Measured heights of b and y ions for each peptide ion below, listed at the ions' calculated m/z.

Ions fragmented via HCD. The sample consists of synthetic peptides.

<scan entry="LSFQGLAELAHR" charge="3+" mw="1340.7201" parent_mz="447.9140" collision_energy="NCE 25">
<mz>156.593 175.119 192.111 201.123 248.653 312.178 313.174 348.192 348.693 383.215 405.235 433.746 476.250 496.299 497.775 533.272 571.309 614.825 625.342 646.356 696.379 717.393 809.463 846.436 866.484 959.520 994.543</mz>
<intensity>0.009 0.081 0.014 0.265 0.047 0.118 0.028 0.006 0.087 0.250 0.027 0.359 0.020 0.207 0.308 0.058 0.763 1.000 0.209 0.017 0.352 0.013 0.060 0.025 0.341 0.002 0.046</intensity>
<ion>"y2++" "y1" "y3++" "b2" "y4++" "y2" "y5++" "b3" "y6++" "y3" "y7++" "y8++" "b4" "y4" "y9++" "b5" "y10++" "y11++" "y5" "b6" "y6" "b7" "y7" "b8" "y8" "b9" "y9"</ion>
</scan>

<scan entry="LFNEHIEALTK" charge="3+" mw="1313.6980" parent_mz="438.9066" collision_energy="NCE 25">
<mz>147.113 248.160 261.160 321.156 337.708 361.245 375.203 406.237 432.282 442.219 470.759 477.738 504.245 527.780 561.324 584.803 601.314 641.304 674.408 811.467 940.510 954.468 1054.553 1067.552</mz>
<intensity>0.047 0.059 0.059 0.007 0.004 0.010 0.004 0.120 0.035 0.003 0.047 0.007 0.003 0.591 0.065 0.006 1.000 0.034 0.082 0.067 0.027 0.034 0.003 0.006</intensity>
<ion>"y1" "y2" "b2" "b5++" "y6++" "y3" "b3" "y7++" "y4" "b7++" "y8++" "b8++" "b4" "y9++" "y5" "b10++" "y10++" "b5" "y6" "y7" "y8" "b8" "y9" "b9"</ion>
</scan>

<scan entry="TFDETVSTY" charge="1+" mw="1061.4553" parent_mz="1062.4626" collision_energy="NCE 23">
<mz>182.081 249.123 283.129 364.150 370.161 469.229 493.193 570.277 594.241 693.309 699.320 780.341 814.346 881.389</mz>
<intensity>0.010 0.039 0.046 0.195 0.076 0.066 0.333 0.139 0.608 1.000 0.056 0.393 0.048 0.248</intensity>
<ion>"y1" "b2" "y2" "b3" "y3" "y4" "b4" "y5" "b5" "b6" "y6" "b7" "y7" "b8"</ion>
</scan>

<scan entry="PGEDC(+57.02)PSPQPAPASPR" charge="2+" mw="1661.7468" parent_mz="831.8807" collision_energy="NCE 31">
<mz>155.081 175.119 272.172 284.124 359.204 399.151 460.751 527.294 552.793 559.182 598.331 632.809 695.383 743.266 920.495 968.378 1007.527 1104.580 1136.468 1264.610 1304.558 1379.637 1391.590 1508.680</mz>
<intensity>0.100 0.055 0.153 0.218 0.096 0.448 0.065 0.552 0.056 0.381 0.062 0.164 0.813 0.190 0.713 0.230 0.159 1.000 0.180 0.257 0.038 0.092 0.044 0.039</intensity>
<ion>"b2" "y1" "y2" "b3" "y3" "b4" "y9++" "y5" "y11++" "b5" "y6" "y12++" "y7" "b7" "y9" "b9" "y10" "y11" "b11" "y12" "b13" "y13" "b14" "y14"</ion>
</scan>

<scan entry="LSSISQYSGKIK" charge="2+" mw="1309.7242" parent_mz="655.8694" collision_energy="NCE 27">
<mz>147.113 201.123 260.197 288.155 388.292 401.239 445.313 455.753 488.271 512.295 532.345 555.811 582.817 599.327 695.409 779.393 823.467 910.499 1023.583 1051.542 1110.615 1164.626 1197.647</mz>
<intensity>0.108 0.164 0.074 0.154 0.015 0.029 0.052 0.077 0.033 0.097 0.125 0.491 0.021 0.455 0.249 0.015 0.185 1.000 0.156 0.055 0.319 0.109 0.117</intensity>
<ion>"y1" "b2" "y2" "b3" "y3" "b4" "y4" "y8++" "b5" "y9++" "y5" "y10++" "b11++" "y11++" "y6" "b7" "y7" "y8" "y9" "b10" "y10" "b11" "y11"</ion>
</scan>

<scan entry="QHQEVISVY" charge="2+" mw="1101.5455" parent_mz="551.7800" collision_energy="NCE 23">
<mz>182.081 266.125 281.150 368.182 394.183 411.709 481.266 523.226 622.294 735.378 822.410 921.479 974.494</mz>
<intensity>1.000 0.026 0.296 0.150 0.111 0.218 0.053 0.055 0.295 0.454 0.484 0.429 0.141</intensity>
<ion>"y1" "b2" "y2" "y3" "b3" "b7++" "y4" "b4" "b5" "b6" "b7" "b8" "y8"</ion>
</scan>

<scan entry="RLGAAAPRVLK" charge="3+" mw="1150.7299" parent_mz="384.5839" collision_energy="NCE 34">
<mz>147.113 164.111 199.629 235.148 260.197 270.192 270.666 306.713 319.193 327.214 342.232 359.265 377.750 397.243 398.251 413.269 441.780 446.777 469.288 503.319 515.366 540.325 612.419 637.378 683.456 754.493 793.479 825.531 882.552 892.548 995.636 1005.632</mz>
<intensity>0.195 0.002 0.004 0.009 0.028 0.018 0.005 0.097 0.003 0.173 0.022 0.020 0.007 1.000 0.623 0.004 0.006 0.229 0.619 0.116 0.030 0.125 0.330 0.008 0.060 0.030 0.002 0.003 0.013 0.006 0.005 0.001</intensity>
<ion>"y1" "b3++" "b4++" "b5++" "y2" "b2" "b6++" "y5++" "b7++" "b3" "y6++" "y3" "y7++" "b8++" "b4" "y8++" "y9++" "b9++" "b5" "b10++" "y4" "b6" "y5" "b7" "y6" "y7" "b8" "y8" "y9" "b9" "y10" "b10"</ion>
</scan>